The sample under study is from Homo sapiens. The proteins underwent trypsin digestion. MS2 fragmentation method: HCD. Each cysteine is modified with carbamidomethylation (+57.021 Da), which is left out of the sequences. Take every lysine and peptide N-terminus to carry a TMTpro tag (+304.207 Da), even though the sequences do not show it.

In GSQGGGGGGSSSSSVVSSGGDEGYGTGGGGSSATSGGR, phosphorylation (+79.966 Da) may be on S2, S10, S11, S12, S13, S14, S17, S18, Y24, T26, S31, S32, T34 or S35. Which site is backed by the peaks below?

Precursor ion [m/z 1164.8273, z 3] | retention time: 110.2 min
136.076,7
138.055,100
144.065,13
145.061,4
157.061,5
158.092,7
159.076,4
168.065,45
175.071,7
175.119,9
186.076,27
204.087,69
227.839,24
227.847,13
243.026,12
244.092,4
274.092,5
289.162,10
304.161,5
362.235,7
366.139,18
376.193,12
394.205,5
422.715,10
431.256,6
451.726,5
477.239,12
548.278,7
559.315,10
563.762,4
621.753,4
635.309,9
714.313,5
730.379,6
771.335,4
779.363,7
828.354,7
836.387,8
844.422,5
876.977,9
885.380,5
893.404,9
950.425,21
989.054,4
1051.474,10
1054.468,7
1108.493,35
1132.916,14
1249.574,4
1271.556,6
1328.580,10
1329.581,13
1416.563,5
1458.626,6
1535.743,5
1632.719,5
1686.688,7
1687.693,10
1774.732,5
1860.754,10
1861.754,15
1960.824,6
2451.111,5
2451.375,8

A modification at S2 accounts for b4 at 714.313, b6 at 828.354 and b7 at 885.380, whereas one at S10 does not. S2 accounts for b4 at 714.313, b6 at 828.354 and b7 at 885.380, which S11 cannot do. Ion(s) b4 at 714.313, b6 at 828.354 and b7 at 885.380: match for S2, no match for S12. GS[Phospho]QGGGGGGSSSSSVVSSGGDEGYGTGGGGSSATSGGR, modified at S2.

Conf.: 0.99
Peak labels:
| m/z | ion |
|---|---|
| 136.076 | imm(Y) |
| 158.092 | y1-17 |
| 175.119 | y1 |
| 289.162 | y3 |
| 362.235 | b1 |
| 376.193 | y4 |
| 431.256 | b2-98 |
| 477.239 | y5 |
| 548.278 | y6 |
| 559.315 | b3-98 |
| 635.309 | y7 |
| 714.313 | b4 |
| 730.379 | b6-98 |
| 771.335 | b5 |
| 779.363 | y9 |
| 828.354 | b6 |
| 836.387 | y10 |
| 844.422 | b8-98 |
| 885.380 | b7 |
| 893.404 | y11 |
| 950.425 | y12 |
| 1051.474 | y13 |
| 1108.493 | y14 |
| 1249.574 | b13-98 |
| 1271.556 | y15 |
| 1328.580 | y16 |
| 1329.581 | y16 isotope |
| 1416.563 | b14-18 |
| 1632.719 | b16 |
| 1686.688 | y20 |
| 1687.693 | y20 isotope |
| 1860.754 | y22 |
| 1861.754 | y22 isotope |